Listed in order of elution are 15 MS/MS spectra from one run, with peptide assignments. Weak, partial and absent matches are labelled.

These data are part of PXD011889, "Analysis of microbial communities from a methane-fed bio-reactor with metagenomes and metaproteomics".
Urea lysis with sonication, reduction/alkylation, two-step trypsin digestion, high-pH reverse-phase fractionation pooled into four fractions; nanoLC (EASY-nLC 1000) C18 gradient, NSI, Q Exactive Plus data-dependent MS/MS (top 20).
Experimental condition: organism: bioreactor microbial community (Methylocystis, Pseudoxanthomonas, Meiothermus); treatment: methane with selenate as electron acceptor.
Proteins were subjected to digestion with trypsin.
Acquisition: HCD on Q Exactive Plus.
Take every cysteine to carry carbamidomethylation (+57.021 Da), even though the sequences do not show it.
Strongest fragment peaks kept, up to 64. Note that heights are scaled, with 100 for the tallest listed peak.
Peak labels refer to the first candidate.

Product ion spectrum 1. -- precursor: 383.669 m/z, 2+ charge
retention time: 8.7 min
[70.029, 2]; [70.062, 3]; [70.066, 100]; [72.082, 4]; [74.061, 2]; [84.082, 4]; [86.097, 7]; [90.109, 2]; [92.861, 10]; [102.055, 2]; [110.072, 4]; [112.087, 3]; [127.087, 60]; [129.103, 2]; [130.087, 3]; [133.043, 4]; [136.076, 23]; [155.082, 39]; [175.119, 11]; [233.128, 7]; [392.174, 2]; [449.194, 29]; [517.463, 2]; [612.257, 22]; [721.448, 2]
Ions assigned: 70.066: imm(P) | 127.087: a2 | 155.082: b2 | 449.194: y4 | 136.076: imm(Y) | 612.257: y5 | 175.119: y1 | 133.043: imm(C(cam)) | 112.087: imm(R-NH3) | 392.174: y3
Possible peptides:
- GPYGGCR (prob. 0.70)
Precursor neutral mass: 765.323 Da

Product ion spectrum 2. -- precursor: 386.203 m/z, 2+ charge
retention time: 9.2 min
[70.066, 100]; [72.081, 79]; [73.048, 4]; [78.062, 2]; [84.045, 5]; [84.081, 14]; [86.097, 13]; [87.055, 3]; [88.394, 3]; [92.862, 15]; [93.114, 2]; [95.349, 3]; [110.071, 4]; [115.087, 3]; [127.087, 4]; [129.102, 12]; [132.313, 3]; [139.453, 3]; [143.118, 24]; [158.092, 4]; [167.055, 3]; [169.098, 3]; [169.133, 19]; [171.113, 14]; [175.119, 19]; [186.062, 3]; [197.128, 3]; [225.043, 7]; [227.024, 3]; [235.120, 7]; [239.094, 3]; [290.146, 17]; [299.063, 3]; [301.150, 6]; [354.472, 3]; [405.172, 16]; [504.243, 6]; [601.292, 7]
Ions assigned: 70.066: imm(P) | 72.081: imm(V) | 143.118: a2 | 175.119: y1 | 169.133: PV-CO internal | 290.146: y2 | 405.172: y3 | 171.113: b2 | 601.292: y5 | 504.243: y4 | 301.150: y5++ | 158.092: y1-NH3 | 197.128: PV internal | 169.098: AP internal
Possible peptides:
- VAPVDDR (prob. 0.80)
Precursor neutral mass: 770.391 Da

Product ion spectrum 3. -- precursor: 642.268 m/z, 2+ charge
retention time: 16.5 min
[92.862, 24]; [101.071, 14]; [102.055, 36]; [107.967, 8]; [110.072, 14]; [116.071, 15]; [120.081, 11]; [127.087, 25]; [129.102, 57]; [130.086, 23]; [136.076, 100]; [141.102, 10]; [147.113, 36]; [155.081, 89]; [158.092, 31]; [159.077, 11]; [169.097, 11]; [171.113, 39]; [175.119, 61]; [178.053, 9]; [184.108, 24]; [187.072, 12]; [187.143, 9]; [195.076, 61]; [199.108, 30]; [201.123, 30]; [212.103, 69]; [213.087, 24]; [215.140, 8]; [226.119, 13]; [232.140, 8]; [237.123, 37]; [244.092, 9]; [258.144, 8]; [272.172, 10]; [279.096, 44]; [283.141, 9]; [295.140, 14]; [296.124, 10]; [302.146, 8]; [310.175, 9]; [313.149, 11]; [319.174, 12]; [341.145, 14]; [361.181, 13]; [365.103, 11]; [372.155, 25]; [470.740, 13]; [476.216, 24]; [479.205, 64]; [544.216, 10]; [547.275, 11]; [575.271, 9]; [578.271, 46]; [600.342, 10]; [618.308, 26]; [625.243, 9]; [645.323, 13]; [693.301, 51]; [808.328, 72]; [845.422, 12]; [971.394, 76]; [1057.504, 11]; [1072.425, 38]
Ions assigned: 136.076: imm(Y) | 971.394: y8 | 808.328: y7 | 212.103: b2 | 479.205: y4 | 195.076: b2-NH3 | 175.119: y1 | 693.301: y6 | 578.271: y5 | 279.096: YD internal | 171.113: PT-CO internal | 1072.425: y9 | 158.092: y1-NH3 | 199.108: PT internal | 184.108: a2 | 476.216: b4 | 295.140: b3-H2O | 319.174: y3 | 313.149: b3 | 296.124: b3-NH3 | 232.140: y2 | 302.146: y3-NH3
Possible peptides:
- NPTYDDVCSGR (prob. 0.99)
Theoretical neutral mass: 1282.5248 Da; Precursor neutral mass: 1282.521 Da

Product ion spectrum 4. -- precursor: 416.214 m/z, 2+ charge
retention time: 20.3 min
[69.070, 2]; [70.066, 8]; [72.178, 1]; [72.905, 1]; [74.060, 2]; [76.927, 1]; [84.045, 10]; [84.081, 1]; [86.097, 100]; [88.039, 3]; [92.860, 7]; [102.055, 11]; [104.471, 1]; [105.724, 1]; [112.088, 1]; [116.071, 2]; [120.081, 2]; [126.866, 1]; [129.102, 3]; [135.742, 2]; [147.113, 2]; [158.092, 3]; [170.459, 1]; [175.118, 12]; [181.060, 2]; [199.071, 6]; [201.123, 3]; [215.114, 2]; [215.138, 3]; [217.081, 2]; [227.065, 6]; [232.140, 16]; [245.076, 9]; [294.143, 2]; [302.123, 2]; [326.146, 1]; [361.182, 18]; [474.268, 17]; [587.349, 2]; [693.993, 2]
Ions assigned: 86.097: imm(L/I) | 361.182: y3 | 474.268: y4 | 232.140: y2 | 175.118: y1 | 102.055: a1 | 84.045: imm(E-H2O) | 245.076: b2 | 227.065: b2-H2O | 88.039: imm(D) | 158.092: y1-NH3 | 215.114: y2-NH3 | 587.349: y5 | 217.081: a2 | 112.088: imm(R-NH3)
Possible peptides:
- EDILEGR (prob. 0.85)
Theoretical neutral mass: 830.4134 Da; Precursor neutral mass: 830.413 Da

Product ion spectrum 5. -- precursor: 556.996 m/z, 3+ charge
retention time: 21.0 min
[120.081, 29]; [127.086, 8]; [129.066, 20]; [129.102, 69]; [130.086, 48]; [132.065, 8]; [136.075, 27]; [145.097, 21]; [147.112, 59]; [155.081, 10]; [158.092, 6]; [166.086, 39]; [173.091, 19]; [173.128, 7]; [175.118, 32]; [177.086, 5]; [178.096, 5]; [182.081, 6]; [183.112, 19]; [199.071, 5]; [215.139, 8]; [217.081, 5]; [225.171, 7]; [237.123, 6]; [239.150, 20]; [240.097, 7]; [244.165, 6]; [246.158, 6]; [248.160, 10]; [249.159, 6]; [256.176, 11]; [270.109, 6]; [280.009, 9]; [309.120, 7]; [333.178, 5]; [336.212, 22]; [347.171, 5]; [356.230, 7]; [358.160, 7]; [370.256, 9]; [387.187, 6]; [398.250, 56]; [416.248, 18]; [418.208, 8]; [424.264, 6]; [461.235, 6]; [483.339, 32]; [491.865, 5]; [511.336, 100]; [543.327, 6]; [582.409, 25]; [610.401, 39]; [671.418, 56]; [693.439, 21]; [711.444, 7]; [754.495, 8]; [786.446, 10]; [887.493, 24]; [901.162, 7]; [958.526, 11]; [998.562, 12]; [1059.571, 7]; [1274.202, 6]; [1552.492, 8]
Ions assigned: 511.336: b5 | 129.102: y1-H2O | 147.112: y1 | 398.250: b4 | 671.418: y6 | 130.086: y1-NH3 | 610.401: b6 | 483.339: a5 | 582.409: a6 | 887.493: y8 | 336.212: y6++ | 145.097: TA-CO internal | 693.439: b7-H2O | 129.066: GA internal | 173.091: TA internal | 416.248: y4 | 998.562: b10 | 958.526: y9 | 256.176: VR internal | 155.081: TA-H2O internal | 248.160: y2 | 786.446: y7 | 370.256: a4 | 127.086: b2-NH3++ | 711.444: b7 | 356.230: b7++ | 1059.571: y10 | 387.187: ATDV internal | 424.264: VRPA internal | 199.071: TD-H2O internal | 217.081: TD internal
Possible peptides:
- RLGAIVTATDVRPATK (prob. 0.99)
Theoretical neutral mass: 1667.9683 Da; Precursor neutral mass: 1667.966 Da

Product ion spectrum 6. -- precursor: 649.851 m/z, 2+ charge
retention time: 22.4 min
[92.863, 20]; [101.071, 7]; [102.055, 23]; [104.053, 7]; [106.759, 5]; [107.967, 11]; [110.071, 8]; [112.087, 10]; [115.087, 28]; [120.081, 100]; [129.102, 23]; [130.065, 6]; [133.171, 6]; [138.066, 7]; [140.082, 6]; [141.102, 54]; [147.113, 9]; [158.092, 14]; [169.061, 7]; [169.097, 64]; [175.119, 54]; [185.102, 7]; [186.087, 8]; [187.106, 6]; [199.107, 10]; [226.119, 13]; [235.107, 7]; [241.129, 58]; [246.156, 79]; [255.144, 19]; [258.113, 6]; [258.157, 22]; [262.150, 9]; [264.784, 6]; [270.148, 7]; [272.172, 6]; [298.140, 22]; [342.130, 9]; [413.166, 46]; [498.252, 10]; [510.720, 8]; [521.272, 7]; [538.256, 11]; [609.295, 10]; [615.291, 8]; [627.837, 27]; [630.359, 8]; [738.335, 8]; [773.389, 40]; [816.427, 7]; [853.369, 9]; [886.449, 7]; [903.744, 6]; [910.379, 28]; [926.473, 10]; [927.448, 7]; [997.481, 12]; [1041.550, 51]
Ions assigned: 241.129: b2-NH3 | 175.119: y1 | 1041.550: y9 | 258.157: b2 | 255.144: y2-NH3 | 158.092: y1-NH3 | 926.473: b8 | 112.087: imm(R-NH3) | 630.359: y6 | 521.272: y9++ | 101.071: imm(Q) | 816.427: y7 | 272.172: y2
Possible peptides:
- TRPQWSGITPR (prob. 0.99)
Theoretical neutral mass: 1297.6891 Da; Precursor neutral mass: 1297.687 Da

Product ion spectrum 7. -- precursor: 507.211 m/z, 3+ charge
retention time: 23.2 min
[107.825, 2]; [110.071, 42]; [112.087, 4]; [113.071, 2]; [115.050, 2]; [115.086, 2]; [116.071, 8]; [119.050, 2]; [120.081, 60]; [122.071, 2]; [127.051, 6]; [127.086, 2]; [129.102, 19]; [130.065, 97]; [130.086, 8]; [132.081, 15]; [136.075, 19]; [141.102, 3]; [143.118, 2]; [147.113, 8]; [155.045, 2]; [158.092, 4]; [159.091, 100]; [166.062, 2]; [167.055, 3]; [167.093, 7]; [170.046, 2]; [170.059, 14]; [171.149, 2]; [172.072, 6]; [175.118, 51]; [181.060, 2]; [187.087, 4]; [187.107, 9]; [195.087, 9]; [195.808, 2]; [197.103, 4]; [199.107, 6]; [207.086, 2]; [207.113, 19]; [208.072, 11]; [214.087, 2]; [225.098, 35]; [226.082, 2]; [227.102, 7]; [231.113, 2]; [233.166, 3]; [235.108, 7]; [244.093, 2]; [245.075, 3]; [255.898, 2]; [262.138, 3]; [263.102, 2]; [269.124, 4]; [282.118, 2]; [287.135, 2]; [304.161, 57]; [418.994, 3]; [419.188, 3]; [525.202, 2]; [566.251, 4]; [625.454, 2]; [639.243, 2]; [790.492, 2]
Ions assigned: 159.091: imm(W) | 120.081: imm(F) | 304.161: y2 | 175.118: y1 | 110.071: imm(H) | 225.098: b2 | 195.087: HG internal | 167.093: HG-CO internal | 172.072: GN internal | 197.103: a2 | 158.092: y1-NH3 | 566.251: y4 | 112.087: imm(R-NH3) | 419.188: y3 | 245.075: DE internal | 263.102: b5++ | 207.086: b2-H2O | 226.082: NE-H2O internal | 639.243: b6 | 282.118: b3 | 244.093: NE internal | 525.202: b5 | 287.135: y2-NH3
Possible peptides:
- SHGNENWEFDER (prob. 0.99)
Theoretical neutral mass: 1518.6124 Da; Precursor neutral mass: 1518.611 Da

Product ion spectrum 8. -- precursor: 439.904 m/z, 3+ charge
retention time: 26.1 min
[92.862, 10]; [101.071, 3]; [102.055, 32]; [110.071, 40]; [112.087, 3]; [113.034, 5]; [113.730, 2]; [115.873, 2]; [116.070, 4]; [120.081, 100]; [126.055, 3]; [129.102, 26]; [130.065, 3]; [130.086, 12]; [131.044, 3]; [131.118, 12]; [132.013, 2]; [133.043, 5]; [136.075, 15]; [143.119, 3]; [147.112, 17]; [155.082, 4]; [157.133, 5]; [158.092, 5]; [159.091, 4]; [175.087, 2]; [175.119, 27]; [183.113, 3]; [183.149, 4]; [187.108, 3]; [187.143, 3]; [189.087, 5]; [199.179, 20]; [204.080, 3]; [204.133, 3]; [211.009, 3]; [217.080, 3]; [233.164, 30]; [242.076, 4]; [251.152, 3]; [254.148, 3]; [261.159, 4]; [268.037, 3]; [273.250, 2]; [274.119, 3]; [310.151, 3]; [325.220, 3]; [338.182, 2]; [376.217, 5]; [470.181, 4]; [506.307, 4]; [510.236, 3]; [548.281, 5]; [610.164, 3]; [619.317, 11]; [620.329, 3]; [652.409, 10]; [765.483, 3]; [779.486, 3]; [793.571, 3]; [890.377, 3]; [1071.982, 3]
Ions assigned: no ion series assigned
Possible peptides: no peptide assigned
Precursor neutral mass: 1316.690 Da

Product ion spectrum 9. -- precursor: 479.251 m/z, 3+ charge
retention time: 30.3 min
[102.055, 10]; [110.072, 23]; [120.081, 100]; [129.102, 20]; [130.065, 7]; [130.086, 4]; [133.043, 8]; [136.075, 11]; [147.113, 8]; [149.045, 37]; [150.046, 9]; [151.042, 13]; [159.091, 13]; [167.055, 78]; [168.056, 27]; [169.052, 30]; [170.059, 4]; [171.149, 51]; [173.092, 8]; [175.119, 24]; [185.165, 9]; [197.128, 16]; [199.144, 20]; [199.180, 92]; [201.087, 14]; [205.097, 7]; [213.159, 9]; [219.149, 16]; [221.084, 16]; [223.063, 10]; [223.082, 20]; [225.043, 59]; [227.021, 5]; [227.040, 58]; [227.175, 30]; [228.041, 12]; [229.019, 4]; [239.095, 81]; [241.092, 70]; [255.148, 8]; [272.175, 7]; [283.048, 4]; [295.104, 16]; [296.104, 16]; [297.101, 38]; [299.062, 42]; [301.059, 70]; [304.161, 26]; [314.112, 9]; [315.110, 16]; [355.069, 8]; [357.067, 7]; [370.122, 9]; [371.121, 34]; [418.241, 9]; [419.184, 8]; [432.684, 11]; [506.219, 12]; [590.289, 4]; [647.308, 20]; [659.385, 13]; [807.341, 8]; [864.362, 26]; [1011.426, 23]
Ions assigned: 120.081: imm(F) | 199.180: a2 | 227.175: b2 | 864.362: y8 | 1011.426: y9 | 129.102: y1-H2O | 647.308: y6 | 506.219: y9++ | 432.684: y8++ | 418.241: y3 | 147.113: y1 | 807.341: y7 | 133.043: imm(C(cam)) | 130.086: y1-NH3 | 590.289: y5
Possible peptides:
- LIVVFGCGGDRDK (prob. 0.99)
Theoretical neutral mass: 1434.7289 Da; Precursor neutral mass: 1434.731 Da

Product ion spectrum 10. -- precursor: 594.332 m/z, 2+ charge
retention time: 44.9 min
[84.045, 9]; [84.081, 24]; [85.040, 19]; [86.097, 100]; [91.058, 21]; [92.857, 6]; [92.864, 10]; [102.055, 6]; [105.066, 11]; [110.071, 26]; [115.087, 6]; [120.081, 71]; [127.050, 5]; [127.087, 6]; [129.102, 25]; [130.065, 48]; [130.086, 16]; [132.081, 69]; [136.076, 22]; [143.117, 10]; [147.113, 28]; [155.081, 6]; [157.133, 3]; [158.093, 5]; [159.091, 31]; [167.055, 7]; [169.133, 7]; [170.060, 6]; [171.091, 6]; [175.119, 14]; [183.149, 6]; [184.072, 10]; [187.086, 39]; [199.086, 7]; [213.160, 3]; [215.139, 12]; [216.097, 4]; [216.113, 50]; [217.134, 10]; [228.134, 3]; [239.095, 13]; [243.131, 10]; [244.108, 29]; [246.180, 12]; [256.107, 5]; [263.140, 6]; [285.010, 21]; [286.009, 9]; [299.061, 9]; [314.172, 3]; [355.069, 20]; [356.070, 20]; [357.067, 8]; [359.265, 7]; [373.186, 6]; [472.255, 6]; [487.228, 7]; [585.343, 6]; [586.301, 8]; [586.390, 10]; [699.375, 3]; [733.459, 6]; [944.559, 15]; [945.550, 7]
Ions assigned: 86.097: imm(L/I) | 120.081: imm(F) | 216.113: a2 | 159.091: imm(W) | 244.108: b2 | 147.113: y1 | 129.102: y1-H2O | 84.081: imm(K-NH3) | 130.086: y1-NH3 | 944.559: y10 | 246.180: y2 | 586.390: y6 | 359.265: y3 | 585.343: PFGAVI internal | 733.459: y7 | 472.255: PFGAV internal | 373.186: PFGA internal | 228.134: GAV internal
Possible peptides:
- GWGGPFGAVIVK (prob. 0.99)
Theoretical neutral mass: 1186.6499 Da; Precursor neutral mass: 1186.649 Da

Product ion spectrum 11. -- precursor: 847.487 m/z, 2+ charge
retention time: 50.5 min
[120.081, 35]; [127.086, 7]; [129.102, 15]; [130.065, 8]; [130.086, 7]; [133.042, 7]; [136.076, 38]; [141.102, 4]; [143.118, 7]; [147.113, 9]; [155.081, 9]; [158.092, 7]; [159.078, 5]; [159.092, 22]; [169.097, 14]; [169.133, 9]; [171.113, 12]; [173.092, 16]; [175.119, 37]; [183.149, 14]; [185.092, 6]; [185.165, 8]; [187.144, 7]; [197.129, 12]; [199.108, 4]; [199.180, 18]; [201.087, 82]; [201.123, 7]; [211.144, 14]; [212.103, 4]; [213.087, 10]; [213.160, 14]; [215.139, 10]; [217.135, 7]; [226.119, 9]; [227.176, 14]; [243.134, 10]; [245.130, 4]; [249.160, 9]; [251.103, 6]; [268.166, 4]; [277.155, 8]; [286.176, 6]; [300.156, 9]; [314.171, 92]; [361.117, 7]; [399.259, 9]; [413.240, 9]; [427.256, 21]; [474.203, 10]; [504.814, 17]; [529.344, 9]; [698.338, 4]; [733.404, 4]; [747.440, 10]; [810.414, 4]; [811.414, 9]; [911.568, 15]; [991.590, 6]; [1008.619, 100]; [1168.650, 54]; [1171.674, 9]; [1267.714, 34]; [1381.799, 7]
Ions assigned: 1008.619: y10 | 314.171: b3 | 201.087: b2 | 1168.650: y11 | 175.119: y1 | 1267.714: y12 | 427.256: b4 | 199.180: LI-CO internal | 504.814: y10++ | 173.092: a2 | 911.568: y9 | 169.097: PA internal | 213.160: IV internal | 227.176: LI internal | 171.113: AV internal | 197.129: TL-H2O internal | 215.139: TL internal | 243.134: EL internal | 747.440: y14++ | 529.344: y5 | 399.259: a4 | 185.165: IV-CO internal | 133.042: imm(C(cam)) | 143.118: AV-CO internal | 187.144: TL-CO internal | 158.092: y1-NH3 | 286.176: a3 | 991.590: y10-NH3 | 141.102: PA-CO internal
Possible peptides:
- AELIVCPPATLIAVAR (prob. 0.99)
Theoretical neutral mass: 1692.9597 Da; Precursor neutral mass: 1692.959 Da

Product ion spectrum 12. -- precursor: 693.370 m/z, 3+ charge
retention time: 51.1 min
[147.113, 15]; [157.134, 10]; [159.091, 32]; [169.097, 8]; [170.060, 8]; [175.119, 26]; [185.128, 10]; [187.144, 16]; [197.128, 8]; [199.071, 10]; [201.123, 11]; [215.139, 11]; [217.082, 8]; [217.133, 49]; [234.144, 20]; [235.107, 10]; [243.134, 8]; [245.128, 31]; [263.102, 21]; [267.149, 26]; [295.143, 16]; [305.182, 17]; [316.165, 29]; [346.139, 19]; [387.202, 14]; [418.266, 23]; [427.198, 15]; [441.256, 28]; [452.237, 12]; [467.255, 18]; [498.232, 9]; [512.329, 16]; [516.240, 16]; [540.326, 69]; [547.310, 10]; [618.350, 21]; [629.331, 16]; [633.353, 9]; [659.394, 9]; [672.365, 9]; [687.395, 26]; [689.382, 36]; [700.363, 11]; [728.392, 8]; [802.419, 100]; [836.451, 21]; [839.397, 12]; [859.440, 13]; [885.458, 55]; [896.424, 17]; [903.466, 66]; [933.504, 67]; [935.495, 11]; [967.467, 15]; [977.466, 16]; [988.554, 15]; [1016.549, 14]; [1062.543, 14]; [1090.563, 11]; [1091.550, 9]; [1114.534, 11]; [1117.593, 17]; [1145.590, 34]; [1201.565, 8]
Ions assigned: 802.419: b7 | 540.326: b5 | 933.504: y9 | 903.466: b8 | 885.458: b8-H2O | 217.133: PF-CO internal | 689.382: y7 | 1145.590: b10 | 245.128: PF internal | 316.165: PFA internal | 441.256: b4 | 687.395: b6 | 418.266: y4 | 618.350: y6 | 263.102: FD internal | 836.451: y8 | 234.144: y2 | 467.255: y9++ | 305.182: y3 | 1117.593: a10 | 629.331: PFAAEL internal | 512.329: a5 | 187.144: TI-CO internal | 988.554: a9 | 147.113: y1 | 1016.549: b9 | 387.202: PFAA internal | 1062.543: y10 | 452.237: b8++ | 215.139: TI internal | 201.123: y4-NH3++ | 547.310: y5 | 235.107: FD-CO internal | 185.128: LA internal | 157.134: LA-CO internal | 199.071: DT-H2O internal | 659.394: a6 | 197.128: TI-H2O internal | 217.082: DT internal | 243.134: IE internal
Possible peptides:
- RVNAVFDTIEPFAAELASK (prob. 0.99)
Theoretical neutral mass: 2077.0844 Da; Precursor neutral mass: 2077.088 Da

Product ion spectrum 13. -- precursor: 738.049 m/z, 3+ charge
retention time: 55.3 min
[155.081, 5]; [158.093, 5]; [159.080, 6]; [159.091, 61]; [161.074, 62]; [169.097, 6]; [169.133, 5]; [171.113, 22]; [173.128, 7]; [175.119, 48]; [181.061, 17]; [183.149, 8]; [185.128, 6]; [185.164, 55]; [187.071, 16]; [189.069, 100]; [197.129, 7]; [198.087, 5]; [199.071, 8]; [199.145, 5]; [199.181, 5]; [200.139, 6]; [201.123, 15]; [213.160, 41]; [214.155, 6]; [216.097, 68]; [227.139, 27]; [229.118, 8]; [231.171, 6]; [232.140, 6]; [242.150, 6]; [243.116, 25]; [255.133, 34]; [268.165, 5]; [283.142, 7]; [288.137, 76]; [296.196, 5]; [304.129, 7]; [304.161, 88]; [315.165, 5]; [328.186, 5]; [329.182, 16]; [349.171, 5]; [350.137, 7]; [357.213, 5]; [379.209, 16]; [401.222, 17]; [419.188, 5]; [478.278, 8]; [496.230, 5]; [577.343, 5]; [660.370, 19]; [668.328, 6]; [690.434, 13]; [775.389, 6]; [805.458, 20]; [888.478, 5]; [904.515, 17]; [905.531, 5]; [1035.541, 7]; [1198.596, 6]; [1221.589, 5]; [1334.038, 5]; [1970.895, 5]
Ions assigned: 189.069: b2 | 304.161: y2 | 288.137: b3 | 161.074: a2 | 175.119: y1 | 660.370: y5 | 401.222: b4 | 329.182: SQL internal | 1035.541: y8 | 350.137: GEY internal | 775.389: y6 | 158.093: y1-NH3 | 888.478: y7 | 419.188: y3 | 315.165: VSQ internal | 357.213: DLK internal
Possible peptides:
- GMVLVSQLGEYFLDLKDER (prob. 0.99)
Theoretical neutral mass: 2211.1246 Da; Precursor neutral mass: 2211.125 Da

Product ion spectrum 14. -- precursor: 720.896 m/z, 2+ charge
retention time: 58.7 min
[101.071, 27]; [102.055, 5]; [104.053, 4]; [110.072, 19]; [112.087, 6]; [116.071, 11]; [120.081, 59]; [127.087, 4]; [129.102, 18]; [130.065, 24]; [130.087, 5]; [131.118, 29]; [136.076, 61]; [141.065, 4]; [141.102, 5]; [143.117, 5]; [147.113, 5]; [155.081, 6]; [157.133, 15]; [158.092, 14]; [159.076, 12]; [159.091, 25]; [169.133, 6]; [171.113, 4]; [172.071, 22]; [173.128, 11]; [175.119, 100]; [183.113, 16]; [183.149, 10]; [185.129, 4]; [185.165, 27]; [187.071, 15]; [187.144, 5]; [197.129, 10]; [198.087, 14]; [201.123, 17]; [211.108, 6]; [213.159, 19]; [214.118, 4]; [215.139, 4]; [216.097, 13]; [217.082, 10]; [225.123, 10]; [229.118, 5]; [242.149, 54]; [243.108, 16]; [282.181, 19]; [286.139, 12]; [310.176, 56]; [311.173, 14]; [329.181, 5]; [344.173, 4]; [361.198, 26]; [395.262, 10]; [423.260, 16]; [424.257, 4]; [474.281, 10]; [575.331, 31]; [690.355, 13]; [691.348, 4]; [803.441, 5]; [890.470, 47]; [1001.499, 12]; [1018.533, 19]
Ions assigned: 175.119: y1 | 310.176: b3 | 890.470: y7 | 575.331: y4 | 101.071: imm(Q) | 361.198: y2 | 159.091: imm(W) | 282.181: a3 | 1018.533: y8 | 183.113: a2 | 423.260: b4 | 311.173: LQS-H2O internal | 158.092: y1-NH3 | 690.355: y5 | 1001.499: y8-NH3 | 395.262: a4 | 474.281: y3 | 112.087: imm(R-NH3) | 211.108: b2 | 803.441: y6 | 329.181: LQS internal | 344.173: y2-NH3
Possible peptides:
- [Gln->pyro-Glu]-QVVLQSLDTLWR (prob. 0.99)
Theoretical neutral mass: 1439.7773 Da; Precursor neutral mass: 1439.777 Da

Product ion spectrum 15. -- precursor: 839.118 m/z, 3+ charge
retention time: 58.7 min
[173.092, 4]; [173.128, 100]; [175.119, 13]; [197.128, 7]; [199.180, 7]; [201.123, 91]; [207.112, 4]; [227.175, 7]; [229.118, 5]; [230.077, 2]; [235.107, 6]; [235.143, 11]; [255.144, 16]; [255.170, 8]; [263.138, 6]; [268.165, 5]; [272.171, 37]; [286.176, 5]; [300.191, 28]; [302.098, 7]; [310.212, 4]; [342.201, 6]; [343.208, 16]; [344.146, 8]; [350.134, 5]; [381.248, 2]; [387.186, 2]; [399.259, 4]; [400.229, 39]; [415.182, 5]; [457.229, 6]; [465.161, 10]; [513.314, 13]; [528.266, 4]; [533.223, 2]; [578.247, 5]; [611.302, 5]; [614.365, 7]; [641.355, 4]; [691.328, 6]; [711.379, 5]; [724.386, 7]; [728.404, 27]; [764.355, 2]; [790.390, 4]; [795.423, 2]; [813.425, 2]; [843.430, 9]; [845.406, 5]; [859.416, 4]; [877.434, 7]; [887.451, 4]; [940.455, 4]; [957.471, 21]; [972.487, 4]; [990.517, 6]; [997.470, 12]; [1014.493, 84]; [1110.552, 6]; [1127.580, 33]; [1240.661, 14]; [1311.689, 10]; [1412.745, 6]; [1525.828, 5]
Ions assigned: 173.128: a2 | 201.123: b2 | 1014.493: y10 | 400.229: y4 | 272.171: y2 | 1127.580: y11 | 300.191: b3 | 728.404: y7 | 957.471: y9 | 255.144: y2-NH3 | 343.208: y3 | 1240.661: y12 | 175.119: y1 | 513.314: y5 | 997.470: y10-NH3 | 235.143: VY-CO internal | 1311.689: y13 | 465.161: YADD internal | 843.430: y8 | 344.146: DDL internal | 227.175: LL internal | 302.098: ADD internal | 614.365: y6 | 877.434: b8 | 199.180: LL-CO internal | 342.201: DLL internal | 1412.745: y14 | 1110.552: y11-NH3 | 457.229: DDLL internal | 990.517: b9 | 235.107: YA internal | 263.138: VY internal | 711.379: y7-NH3 | 229.118: DL internal | 415.182: ADDL internal | 350.134: YAD internal | 268.165: LTA-H2O internal | 286.176: LTA internal | 1525.828: y15 | 940.455: y9-NH3 | 207.112: YA-CO internal | 173.092: TA internal | 859.416: b8-H2O | 399.259: LLTA internal | 230.077: ND internal
Possible peptides:
- SLVYADDLLLTALIGNDNTIGAPR (prob. 0.99)
Theoretical neutral mass: 2514.3330 Da; Precursor neutral mass: 2514.332 Da